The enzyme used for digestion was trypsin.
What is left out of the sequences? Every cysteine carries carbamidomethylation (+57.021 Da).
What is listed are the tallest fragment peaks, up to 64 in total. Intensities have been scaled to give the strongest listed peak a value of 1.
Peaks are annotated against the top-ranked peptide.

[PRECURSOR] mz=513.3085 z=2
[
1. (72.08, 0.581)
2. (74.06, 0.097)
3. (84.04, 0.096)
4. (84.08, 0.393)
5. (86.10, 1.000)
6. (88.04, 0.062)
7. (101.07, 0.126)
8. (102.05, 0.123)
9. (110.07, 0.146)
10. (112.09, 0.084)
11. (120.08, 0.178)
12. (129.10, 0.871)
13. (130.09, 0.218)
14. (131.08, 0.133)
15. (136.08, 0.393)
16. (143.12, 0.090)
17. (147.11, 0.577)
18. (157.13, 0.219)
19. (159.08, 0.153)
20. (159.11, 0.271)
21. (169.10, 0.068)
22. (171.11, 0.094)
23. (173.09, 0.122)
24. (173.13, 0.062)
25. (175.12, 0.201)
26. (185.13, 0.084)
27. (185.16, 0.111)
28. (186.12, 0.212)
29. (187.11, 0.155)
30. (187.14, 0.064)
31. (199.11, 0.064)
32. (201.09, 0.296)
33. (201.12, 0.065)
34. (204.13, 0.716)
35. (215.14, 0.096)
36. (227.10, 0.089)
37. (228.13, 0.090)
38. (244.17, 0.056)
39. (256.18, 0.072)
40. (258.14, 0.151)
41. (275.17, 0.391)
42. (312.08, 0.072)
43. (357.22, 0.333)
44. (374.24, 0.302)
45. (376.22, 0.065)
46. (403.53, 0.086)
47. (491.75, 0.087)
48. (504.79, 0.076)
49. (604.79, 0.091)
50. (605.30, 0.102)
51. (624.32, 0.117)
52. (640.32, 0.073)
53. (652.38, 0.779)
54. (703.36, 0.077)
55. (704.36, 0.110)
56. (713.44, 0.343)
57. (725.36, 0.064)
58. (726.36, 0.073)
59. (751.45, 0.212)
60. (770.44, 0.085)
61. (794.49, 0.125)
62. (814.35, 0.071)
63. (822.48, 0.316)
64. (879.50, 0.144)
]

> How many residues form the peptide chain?
10 residues in total.

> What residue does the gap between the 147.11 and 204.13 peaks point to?
The interval measures 57.02 and matches glycine (G), residue mass 57.02.

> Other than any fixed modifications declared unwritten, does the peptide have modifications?
No, nothing to report.

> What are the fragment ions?
72.08  immonium V
84.08  immonium K-NH3
86.10  immonium L/I
88.04  immonium D
112.09  immonium R-NH3
129.10  y1-H2O
130.09  y1-NH3
143.12  internal VA-CO
147.11  y1
157.13  internal LA-CO
171.11  internal VA
185.13  internal LA
186.12  y2-H2O
187.11  y2-NH3
204.13  y2
228.13  internal VAG
256.18  b2
258.14  y3-NH3
275.17  y3
357.22  y4-NH3
374.24  y4
376.22  b7²⁺
504.79  parent-NH3²⁺
652.38  b6
751.45  b7
770.44  y8
822.48  b8
879.50  b9

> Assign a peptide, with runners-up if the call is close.
- RVPLADVAGK (almost certain, 99%)

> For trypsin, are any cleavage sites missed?
1, after R1.

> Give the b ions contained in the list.
b2, b6, b7, b8 and b9.